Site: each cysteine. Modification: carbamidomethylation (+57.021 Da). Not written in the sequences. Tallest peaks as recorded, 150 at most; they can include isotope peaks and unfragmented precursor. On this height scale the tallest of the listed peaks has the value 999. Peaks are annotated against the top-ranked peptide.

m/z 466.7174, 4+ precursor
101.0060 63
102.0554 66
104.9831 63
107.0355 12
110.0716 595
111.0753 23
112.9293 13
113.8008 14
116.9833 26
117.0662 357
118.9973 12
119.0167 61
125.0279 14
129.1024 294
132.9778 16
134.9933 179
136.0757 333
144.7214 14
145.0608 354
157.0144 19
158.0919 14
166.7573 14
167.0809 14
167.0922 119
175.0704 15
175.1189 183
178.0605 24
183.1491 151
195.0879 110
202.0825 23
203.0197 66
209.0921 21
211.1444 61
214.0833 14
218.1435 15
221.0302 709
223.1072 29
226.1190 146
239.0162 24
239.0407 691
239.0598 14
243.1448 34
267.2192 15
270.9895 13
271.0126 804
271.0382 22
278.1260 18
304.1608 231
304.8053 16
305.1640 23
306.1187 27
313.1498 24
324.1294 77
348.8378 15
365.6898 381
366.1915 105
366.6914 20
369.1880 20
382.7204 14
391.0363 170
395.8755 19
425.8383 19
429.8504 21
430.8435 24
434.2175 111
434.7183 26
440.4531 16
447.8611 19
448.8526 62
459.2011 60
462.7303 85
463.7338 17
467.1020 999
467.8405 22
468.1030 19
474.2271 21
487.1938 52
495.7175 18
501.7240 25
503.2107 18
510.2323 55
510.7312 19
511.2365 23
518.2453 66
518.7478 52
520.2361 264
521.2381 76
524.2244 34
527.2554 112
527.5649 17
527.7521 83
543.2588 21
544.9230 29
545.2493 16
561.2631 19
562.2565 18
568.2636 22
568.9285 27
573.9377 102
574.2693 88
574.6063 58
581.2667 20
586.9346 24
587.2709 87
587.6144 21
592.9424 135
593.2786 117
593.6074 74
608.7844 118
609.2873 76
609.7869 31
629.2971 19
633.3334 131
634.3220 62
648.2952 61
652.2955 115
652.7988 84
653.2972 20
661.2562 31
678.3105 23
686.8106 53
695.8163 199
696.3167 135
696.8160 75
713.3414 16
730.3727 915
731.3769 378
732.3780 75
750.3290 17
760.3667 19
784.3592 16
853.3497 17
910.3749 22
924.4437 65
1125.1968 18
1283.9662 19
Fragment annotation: 175.1189 -> y1 +R, 304.1608 -> y2 +E, 520.2361 -> y4 +SE, 730.3727 -> y6 +PL, 365.6898 -> y6^2, 434.2175 -> y7^2 +H, 924.4437 -> y8 +G, 462.7303 -> y8^2, 527.2554 -> y9^2 +E, 608.7844 -> y10^2 +Y, 652.2955 -> y11^2 +S, 695.8163 -> y12^2 +S, 544.9230 -> y14^3 +NK, 573.9377 -> y15^3 +S, 592.9424 -> y16^3 +G, 145.0608 -> b2 +SG, 474.2271 -> b5 +SNK, 561.2631 -> b6 +S, 648.2952 -> b7 +S, 158.0919 -> y1-NH3, 503.2107 -> y4-NH3, 713.3414 -> y6-NH3, 518.2453 -> y9-H2O^2, 686.8106 -> y12-H2O^2, 214.0833 -> b3-H2O, 543.2588 -> b6-H2O, 117.0662 -> a2, 167.0922 -> internal-GH-CO, 175.0704 -> internal-SS, 183.1491 -> internal-PL-CO, 195.0879 -> internal-GH, 202.0825 -> internal-SN, 211.1444 -> internal-PL, 243.1448 -> internal-NK, 306.1187 -> internal-EGH-H2O, 324.1294 -> internal-EGH, 487.1938 -> internal-YEGH, 102.0554 -> imm E, 110.0716 -> imm H, 136.0757 -> imm Y, 111.0753 -> imm H isotope, 305.1640 -> y2 isotope, 366.1915 -> y6^2 isotope, 366.6914 -> y6^2 2nd isotope, 434.7183 -> y7^2 isotope, 518.7478 -> y9-H2O^2 isotope, 521.2381 -> y4 isotope, 527.7521 -> y9^2 isotope, 574.2693 -> y15^3 isotope, 574.6063 -> y15^3 2nd isotope, 593.2786 -> y16^3 isotope, 593.6074 -> y16^3 2nd isotope, 609.2873 -> y10^2 isotope, 609.7869 -> y10^2 2nd isotope, 652.7988 -> y11^2 isotope, 653.2972 -> y11^2 2nd isotope, 696.3167 -> y12^2 isotope, 696.8160 -> y12^2 2nd isotope, 731.3769 -> y6 isotope, 732.3780 -> y6 2nd isotope
Peptide call: SGSNKSSYEGHPLSEER, probability 99%
Mods: none
Molecular formula: C76H118N24O31
Theoretical neutral mass: 1862.8395 Da
Mass error: +0.5 ppm
Explained intensity: 56%
Species: Mus musculus
Observed mass: 1862.840 Da
Residues whose order the peaks leave open: N4-K5, P12-L13, S14-E15

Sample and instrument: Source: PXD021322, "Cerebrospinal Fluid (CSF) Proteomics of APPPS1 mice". Species: Mus musculus. The study explores proteome changes in the cerebrospinal fluid of APPPS1 transgenic mice, a model of β-amyloidosis, across age and disease. The aim is to relate cerebrospinal fluid protein changes to disease-state microglia signatures. Sample conditions: material: cerebrospinal fluid; time: adult. The protein sample was treated with trypsin for digestion. How were the spectra acquired? On Q Exactive, using HCD.